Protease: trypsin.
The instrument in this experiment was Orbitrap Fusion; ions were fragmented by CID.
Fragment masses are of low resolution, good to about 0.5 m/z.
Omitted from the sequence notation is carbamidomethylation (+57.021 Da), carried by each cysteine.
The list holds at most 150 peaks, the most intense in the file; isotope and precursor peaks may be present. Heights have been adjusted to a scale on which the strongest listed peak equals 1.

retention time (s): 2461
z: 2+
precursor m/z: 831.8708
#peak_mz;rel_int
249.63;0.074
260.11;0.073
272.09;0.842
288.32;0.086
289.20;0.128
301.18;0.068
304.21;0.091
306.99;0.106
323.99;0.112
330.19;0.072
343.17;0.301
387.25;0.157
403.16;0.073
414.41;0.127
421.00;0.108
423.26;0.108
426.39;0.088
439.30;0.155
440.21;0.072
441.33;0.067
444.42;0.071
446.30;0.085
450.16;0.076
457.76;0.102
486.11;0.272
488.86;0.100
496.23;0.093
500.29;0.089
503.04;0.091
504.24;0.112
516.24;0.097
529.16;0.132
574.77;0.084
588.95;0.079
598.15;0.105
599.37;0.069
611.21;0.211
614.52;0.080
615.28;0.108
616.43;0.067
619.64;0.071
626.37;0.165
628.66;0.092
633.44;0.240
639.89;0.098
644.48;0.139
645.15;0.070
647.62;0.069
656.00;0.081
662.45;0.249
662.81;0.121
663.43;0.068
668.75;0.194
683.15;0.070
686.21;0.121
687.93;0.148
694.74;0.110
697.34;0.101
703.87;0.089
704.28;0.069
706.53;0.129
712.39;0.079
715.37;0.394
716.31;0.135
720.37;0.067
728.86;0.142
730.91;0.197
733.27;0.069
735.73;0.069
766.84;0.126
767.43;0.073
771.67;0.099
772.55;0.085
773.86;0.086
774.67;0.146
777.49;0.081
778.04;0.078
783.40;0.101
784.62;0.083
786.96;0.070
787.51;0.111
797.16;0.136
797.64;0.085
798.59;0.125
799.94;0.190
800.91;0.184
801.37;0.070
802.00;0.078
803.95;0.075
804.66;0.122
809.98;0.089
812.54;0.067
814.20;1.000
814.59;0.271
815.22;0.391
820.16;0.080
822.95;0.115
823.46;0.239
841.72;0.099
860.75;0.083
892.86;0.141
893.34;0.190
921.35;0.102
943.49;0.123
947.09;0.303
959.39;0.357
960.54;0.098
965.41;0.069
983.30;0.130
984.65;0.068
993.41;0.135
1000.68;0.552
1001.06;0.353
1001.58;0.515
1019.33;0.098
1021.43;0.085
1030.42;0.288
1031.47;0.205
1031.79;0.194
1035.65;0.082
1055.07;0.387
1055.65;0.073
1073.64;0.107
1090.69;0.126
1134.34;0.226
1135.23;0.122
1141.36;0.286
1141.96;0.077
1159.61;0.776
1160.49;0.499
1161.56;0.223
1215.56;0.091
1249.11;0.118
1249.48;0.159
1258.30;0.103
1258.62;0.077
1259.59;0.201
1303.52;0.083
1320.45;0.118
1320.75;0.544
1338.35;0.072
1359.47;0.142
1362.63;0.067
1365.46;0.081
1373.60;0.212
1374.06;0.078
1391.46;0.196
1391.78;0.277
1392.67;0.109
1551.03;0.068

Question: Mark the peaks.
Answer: 272.09 y2 +PR, 343.17 y3 +A, 414.41 y4 +A, 529.16 y5 +D, 644.48 y6 +D, 715.37 y7 +A, 959.39 y9 +ED, 1030.42 y10 +A, 1159.61 y11 +E, 1258.62 y12 +V, 1359.47 y13 +T, 730.91 y14^2 +T, 304.21 b3 +TTT, 504.24 b5 +TV, 633.44 b6 +E, 704.28 b7 +A, 1019.33 b10 +EDA, 1249.48 b12 +DD, 1320.75 b13 +A, 1391.78 b14 +A, 697.34 y7-18, 387.25 b4-18, 615.28 b6-18, 686.21 b7-18, 1373.60 b14-18, 822.95 p-18^2, 716.31 y7 13C, 960.54 y9 13C, 1031.47 y10 13C, 1160.49 y11 13C, 1392.67 b14 13C

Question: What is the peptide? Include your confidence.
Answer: TTTTVEAEDADDAAPR - 99%